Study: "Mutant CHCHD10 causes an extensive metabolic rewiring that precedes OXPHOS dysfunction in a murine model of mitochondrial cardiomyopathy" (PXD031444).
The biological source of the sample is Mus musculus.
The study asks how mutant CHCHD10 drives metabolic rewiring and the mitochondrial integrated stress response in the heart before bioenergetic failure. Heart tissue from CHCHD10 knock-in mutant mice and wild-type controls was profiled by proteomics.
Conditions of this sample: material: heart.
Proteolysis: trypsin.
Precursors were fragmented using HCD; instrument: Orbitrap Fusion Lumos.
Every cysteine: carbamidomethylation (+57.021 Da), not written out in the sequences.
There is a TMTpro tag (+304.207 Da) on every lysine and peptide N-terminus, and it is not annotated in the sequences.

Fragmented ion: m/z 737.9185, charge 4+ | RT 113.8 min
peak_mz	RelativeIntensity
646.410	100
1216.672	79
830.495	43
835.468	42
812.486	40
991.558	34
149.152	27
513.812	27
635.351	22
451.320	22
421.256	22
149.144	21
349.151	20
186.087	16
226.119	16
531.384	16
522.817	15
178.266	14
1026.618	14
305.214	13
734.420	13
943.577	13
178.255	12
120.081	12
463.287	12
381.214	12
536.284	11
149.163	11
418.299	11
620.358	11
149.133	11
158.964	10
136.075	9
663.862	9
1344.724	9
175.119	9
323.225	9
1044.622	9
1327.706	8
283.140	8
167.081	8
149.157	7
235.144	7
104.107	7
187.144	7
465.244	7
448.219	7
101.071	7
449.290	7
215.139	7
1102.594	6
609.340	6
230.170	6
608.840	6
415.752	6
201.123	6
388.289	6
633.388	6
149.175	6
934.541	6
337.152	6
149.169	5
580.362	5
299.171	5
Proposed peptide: LLDPSITLGQYVQPQGVTVVDFVR, probability 0.99
Modifications: only the fixed ones | Molecular formula: C129[13C]7H219N31[15N]2O39 | Precursor error: +3.6 ppm | Termini: one end was not made by the enzyme
Labelled peaks: 175.119 -> y(1); 421.256 -> y(3); 536.284 -> y(4); 635.351 -> y(5); 734.420 -> y(6); 835.468 -> y(7); 934.541 -> y(8); 991.558 -> y(9); 1216.672 -> y(11); 608.840 -> y(11)²⁺; 1344.724 -> y(12); 418.299 -> b(1); 531.384 -> b(2); 646.410 -> b(3); 830.495 -> b(5); 943.577 -> b(6); 1044.622 -> b(7); 1102.594 -> y(10)-NH3; 1327.706 -> y(12)-NH3; 663.862 -> y(12)-H2O²⁺; 812.486 -> b(5)-H2O; 1026.618 -> b(7)-H2O; 186.087 -> int. GQ; 187.144 -> int. IT-CO; 201.123 -> int. SI; 215.139 -> int. IT; 226.119 -> int. QP; 283.140 -> int. PQG; 299.171 -> int. LGQ; 349.151 -> int. GQY; 448.219 -> int. GQYV; 101.071 -> Imm-Q; 120.081 -> Imm-F; 136.075 -> Imm-Y; 305.214 -> tag ion; 609.340 -> y(11)²⁺+i